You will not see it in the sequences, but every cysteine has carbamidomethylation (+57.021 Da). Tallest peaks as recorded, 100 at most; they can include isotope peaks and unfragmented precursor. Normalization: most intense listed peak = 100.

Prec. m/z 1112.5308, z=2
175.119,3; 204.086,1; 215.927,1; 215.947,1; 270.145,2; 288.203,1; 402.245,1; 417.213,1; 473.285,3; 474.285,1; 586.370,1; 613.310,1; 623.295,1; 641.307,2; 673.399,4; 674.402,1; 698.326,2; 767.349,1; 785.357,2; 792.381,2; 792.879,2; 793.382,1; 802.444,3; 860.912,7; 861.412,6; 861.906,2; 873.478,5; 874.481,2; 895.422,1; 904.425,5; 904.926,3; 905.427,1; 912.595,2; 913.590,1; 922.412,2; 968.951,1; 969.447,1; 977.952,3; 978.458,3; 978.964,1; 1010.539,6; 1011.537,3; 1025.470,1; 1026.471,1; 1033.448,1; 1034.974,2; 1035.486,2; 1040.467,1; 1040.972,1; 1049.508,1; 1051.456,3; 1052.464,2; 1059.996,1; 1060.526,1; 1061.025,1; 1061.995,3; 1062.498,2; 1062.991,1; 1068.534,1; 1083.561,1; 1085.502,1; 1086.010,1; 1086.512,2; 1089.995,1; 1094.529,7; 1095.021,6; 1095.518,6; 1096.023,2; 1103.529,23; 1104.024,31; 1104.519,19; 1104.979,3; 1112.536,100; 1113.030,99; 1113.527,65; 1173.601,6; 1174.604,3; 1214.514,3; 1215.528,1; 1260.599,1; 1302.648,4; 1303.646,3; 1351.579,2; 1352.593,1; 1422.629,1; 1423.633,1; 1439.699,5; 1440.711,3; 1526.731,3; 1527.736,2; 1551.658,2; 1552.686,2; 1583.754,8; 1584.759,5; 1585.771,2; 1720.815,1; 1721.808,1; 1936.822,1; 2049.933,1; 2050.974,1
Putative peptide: (+42.01)-LNFSHGSHEYHAESIANIR [high]
PTMs: acetylation on the N-terminus; Chemical formula: C97H142N30O31; Monoisotopic mass: 2223.0457 Da; Backbone bonds with an ion: 18 of 18; Protein: Pyruvate kinase PKLR (Pklr, P53657); Taxon: Mus musculus; Measured neutral mass: 2223.047 Da; Residues whose order the peaks leave open: none
Interpreted peaks: 1112.536 [precursor 2+]; 1113.030 [precursor 2+ 13C]; 1113.527 [precursor 2+ 13C2]; 1104.024 [precursor-H2O 2+ 13C]; 1103.529 [precursor-H2O 2+]; 1104.519 [precursor-H2O 2+ 13C2]; 1583.754 [y14]; 860.912 [y15 2+]; 1173.601 [y10]; 1010.539 [y9]; 861.412 [y15 2+ 13C]; 904.425 [y16 2+]; 1584.759 [y14 13C]; 1439.699 [y12]; 873.478 [y8]; 673.399 [y6]; 1302.648 [y11]; 1051.456 [b9]; 1174.604 [y10 13C]; 175.119 [y1]; 473.285 [y4]; 904.926 [y16 2+ 13C]; 1526.731 [y13]; 802.444 [y7]; 1214.514 [b10]; 1440.711 [y12 13C]; 978.458 [y17 2+ 13C]; 977.952 [y17 2+]; 1011.537 [y9 13C]; 1303.646 [y11 13C]; 698.326 [b6]; 1527.736 [y13 13C]; 641.307 [b5]; 1351.579 [b11]; 922.412 [b8]; 270.145 [b2]; 785.357 [b7]; 792.381 [y14 2+]; 874.481 [y8 13C]; 792.879 [y14 2+ 13C]; 1585.771 [y14 13C2]; 1052.464 [b9 13C]; 1034.974 [y18 2+]; 861.906 [y15 2+ 13C2]; 1551.658 [b13]; 905.427 [y16 2+ 13C2]; 623.295 [b5-H2O]; 1720.815 [y15]; 1352.593 [b11 13C]; 674.402 [y6 13C]; 402.245 [y3]; 288.203 [y2]; 1422.629 [b12]; 969.447 [y17-NH3 2+]; 1033.448 [b9-H2O]; 767.349 [b7-H2O]; 978.964 [y17 2+ 13C2]; 1721.808 [y15 13C]; 793.382 [y14 2+ 13C2]; 1026.471 [y18-NH3 2+]; 895.422 [y16-H2O 2+]; 1423.633 [b12 13C]; 2049.933 [b18]; 586.370 [y5]; 613.310 [a5]; 2050.974 [y18-H2O]; 1025.470 [b18 2+]; 417.213 [b3]; 474.285 [y4 13C]

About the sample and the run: Sample species: Mus musculus. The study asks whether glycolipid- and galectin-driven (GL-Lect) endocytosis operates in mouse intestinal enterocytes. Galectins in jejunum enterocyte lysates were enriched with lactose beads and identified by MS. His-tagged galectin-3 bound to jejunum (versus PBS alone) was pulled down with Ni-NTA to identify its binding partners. Protein digestion was performed with trypsin. Fragmentation: HCD.